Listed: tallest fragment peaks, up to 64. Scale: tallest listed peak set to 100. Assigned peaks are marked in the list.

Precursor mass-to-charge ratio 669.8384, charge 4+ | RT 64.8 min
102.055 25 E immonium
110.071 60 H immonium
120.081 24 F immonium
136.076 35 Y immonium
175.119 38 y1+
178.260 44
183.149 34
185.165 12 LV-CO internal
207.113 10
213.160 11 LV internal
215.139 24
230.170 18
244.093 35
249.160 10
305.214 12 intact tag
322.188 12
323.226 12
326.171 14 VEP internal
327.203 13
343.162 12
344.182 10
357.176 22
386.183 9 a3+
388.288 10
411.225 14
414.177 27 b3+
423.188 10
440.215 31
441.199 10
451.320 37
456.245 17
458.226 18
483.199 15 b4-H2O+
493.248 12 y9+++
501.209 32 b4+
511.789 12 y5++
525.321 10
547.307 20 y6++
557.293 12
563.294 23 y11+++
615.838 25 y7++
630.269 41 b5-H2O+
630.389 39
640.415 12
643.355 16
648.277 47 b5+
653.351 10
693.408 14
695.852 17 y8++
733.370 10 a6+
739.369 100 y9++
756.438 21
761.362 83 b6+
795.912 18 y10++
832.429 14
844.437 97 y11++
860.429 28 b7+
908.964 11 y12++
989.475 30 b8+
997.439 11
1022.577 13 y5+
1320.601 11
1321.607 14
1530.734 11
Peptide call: [+42.0106]-AYHSFLVEPISC[+57.0215]HAWNK[+304.2071]DR, near certain
PTMs: acetylation on the N-terminus, carbamidomethylation on C12 and a TMTpro tag on K17
Precursor error: +0.2 ppm
Explained intensity: 60%
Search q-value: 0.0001
Measured neutral mass: 2675.324 Da
Residues the ladder does not order: A1-H3, W15-D18

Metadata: Species of origin: Mus musculus. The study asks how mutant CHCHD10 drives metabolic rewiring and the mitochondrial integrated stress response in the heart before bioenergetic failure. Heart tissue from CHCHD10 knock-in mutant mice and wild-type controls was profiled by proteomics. Sample conditions: material: heart. Digested with trypsin. MS instrument: Orbitrap Fusion Lumos | fragmentation: HCD.